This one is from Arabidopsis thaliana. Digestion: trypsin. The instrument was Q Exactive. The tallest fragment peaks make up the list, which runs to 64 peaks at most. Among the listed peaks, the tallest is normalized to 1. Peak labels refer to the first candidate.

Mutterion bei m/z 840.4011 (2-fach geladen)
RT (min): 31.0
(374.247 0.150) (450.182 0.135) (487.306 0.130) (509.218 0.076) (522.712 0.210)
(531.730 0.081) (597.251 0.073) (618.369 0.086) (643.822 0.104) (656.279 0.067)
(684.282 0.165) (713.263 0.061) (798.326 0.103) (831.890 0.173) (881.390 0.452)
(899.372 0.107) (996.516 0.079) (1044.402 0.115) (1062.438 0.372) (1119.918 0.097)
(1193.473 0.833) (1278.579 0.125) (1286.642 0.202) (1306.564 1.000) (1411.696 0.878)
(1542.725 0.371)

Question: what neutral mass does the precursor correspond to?
With 1.00728 as the proton mass, (m/z − 1.00728) × 2 = 1678.788 Da.

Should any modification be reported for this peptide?
No, nothing to report.

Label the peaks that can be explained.
374.247 [y3], 618.369 [y5], 996.516 [y8], 1411.696 [y13], 1542.725 [y14], 684.282 [b7], 798.326 [b8], 899.372 [b9], 1062.438 [b10], 1193.473 [b11], 1306.564 [b12], 522.712 [b10-H2O²⁺], 831.890 [parent-NH3²⁺]

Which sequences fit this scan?
HMDGSGVNTYMLINK
Confidence: confident
Alternatives: none

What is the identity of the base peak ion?
That's b12 at m/z 1306.564, in other words the first 12 residues (HMDGSGVNTYML), charge 1+.

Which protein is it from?
Catalase-2 (CAT2, P25819), residues 201 to 215 (not unique: other genes encoding it, 3).

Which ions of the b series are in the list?
b7, b8, b9, b10, b11 and b12.